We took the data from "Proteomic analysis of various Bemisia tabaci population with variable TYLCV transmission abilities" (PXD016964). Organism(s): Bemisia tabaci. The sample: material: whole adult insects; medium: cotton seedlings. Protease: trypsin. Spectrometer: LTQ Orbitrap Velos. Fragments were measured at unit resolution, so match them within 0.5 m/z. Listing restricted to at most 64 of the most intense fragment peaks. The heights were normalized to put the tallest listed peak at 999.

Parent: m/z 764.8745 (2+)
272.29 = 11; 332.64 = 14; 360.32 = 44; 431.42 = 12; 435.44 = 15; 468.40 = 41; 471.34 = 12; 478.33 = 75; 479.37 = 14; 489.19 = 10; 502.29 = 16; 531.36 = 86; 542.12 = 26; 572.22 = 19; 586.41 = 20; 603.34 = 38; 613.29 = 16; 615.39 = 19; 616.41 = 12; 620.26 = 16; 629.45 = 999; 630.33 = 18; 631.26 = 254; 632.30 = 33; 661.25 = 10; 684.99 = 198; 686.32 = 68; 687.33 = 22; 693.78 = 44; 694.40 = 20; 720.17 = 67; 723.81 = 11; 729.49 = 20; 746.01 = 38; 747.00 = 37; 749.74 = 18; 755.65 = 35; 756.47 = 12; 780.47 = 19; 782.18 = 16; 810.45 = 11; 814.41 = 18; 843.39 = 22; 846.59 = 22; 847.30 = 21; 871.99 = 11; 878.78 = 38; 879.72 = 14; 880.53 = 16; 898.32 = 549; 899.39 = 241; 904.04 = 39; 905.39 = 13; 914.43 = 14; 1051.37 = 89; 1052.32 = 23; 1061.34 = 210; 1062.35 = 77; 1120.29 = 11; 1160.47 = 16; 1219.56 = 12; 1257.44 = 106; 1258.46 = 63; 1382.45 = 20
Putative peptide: AAEPVYPDAHPAYK
Probability correct: 99%
Other possibilities: -
Formula: C71H101N17O21
Monoisotopic mass: 1527.7358 Da
Bonds covered: 7 of 13
Protein match: Cuticular protein (BEMITA_LOCUS4207, A0A9P0F1Y2)
Taxon: Bemisia tabaci
Order not shown by the fragments: P4-V5, P7-D8, A9-H10, P11-Y13
Peak identities:
478.33 y4
686.32 y6
898.32 y8
1061.34 y9
531.36 y9++
1257.44 y11
629.45 y11++
693.78 y12++
468.40 b5
631.26 b6
843.39 b8
1051.37 b10
1382.45 b13
684.99 y12-H2O++
603.34 a6
479.37 y4 iso1
632.30 b6 iso1
687.33 y6 iso1
899.39 y8 iso1
1052.32 b10 iso1
1062.35 y9 iso1
1258.46 y11 iso1